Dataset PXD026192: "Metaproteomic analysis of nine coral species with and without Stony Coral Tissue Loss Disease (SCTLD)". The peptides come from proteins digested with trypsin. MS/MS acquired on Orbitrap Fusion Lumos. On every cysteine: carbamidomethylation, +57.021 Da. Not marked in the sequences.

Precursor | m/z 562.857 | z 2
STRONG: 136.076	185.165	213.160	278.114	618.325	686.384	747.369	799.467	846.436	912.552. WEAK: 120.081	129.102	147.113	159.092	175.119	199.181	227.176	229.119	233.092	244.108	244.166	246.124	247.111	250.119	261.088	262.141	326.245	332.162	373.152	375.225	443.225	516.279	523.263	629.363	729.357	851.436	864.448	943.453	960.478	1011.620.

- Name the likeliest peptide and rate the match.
  IVILGISNAPK 0.99

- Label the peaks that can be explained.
  129.102 y1-H2O; 147.113 y1; 185.165 a2; 199.181 IL-CO internal; 213.160 b2; 227.176 IL internal; 244.166 y2; 326.245 b3; 516.279 y5; 629.363 y6; 686.384 y7; 799.467 y8; 912.552 y9; 1011.620 y10